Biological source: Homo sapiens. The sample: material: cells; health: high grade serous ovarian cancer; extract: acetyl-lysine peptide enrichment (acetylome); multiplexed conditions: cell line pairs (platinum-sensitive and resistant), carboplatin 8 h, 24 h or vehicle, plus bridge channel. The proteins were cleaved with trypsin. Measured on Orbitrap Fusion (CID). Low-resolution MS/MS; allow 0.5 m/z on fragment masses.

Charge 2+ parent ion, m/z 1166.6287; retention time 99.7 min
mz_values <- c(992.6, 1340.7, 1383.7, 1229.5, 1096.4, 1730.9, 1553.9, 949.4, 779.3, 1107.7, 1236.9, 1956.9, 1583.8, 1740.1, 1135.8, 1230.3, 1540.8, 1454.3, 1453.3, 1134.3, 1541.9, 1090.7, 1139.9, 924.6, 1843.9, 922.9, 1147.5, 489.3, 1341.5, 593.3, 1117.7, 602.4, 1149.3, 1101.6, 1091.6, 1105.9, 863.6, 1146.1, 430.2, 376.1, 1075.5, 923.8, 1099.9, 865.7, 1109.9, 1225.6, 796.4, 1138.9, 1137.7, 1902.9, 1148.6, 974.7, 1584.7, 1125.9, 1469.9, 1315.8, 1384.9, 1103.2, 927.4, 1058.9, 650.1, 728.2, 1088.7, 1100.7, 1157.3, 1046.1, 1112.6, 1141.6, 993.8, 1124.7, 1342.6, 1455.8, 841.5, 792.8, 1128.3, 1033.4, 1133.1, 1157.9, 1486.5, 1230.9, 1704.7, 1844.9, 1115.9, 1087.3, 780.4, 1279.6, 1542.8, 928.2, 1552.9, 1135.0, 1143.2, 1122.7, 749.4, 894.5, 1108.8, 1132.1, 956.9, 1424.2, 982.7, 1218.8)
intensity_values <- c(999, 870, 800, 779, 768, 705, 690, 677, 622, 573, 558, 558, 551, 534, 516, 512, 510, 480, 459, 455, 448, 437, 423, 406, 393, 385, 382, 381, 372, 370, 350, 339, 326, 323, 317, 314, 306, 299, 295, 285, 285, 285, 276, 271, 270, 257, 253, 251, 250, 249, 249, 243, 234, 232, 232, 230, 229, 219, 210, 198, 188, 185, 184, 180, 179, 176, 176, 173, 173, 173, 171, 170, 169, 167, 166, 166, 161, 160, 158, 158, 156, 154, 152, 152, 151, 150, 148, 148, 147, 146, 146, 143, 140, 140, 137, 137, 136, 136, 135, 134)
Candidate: [+229.1629]-SIYGEK[+42.0106]FEDENFILK[+229.1629] (0.99)
Modified residues: a TMT 6/10/11-plex tag on the N-terminus, acetylation on K6 and a TMT 6/10/11-plex tag on K15
Precursor error: +1.0 ppm
Matched intensity: 45%
Cleavages seen: 12 of 14
From protein: Peptidyl-prolyl cis-trans isomerase A (PPIA, P62937)
Residues: 77-91
Species: Homo sapiens
Measured neutral mass: 2331.243 Da
Residues whose order the peaks leave open: S1-I2, G4-E5
What each peak is: y1 376.1, b2 430.2, y2 489.3, b3 593.3, y3 602.4, y4 749.4, b5 779.3, b5 iso1 780.4, y5 863.6, b6 949.4, y6 992.6, y6 iso1 993.8, b7 1096.4, y7 1107.7, y7 iso1 1108.8, precursor-H2O^2+ 1157.9, y8-H2O 1218.8, b8 1225.6, y8 1236.9, b9 1340.7, b9 iso1 1341.5, y9 1383.7, y9 iso1 1384.9, b10 1469.9, y10 1553.9, b11 1583.8, b11 iso1 1584.7, b12 1730.9, y12 1740.1, b13 1843.9, b13 iso1 1844.9, y13 1902.9, b14 1956.9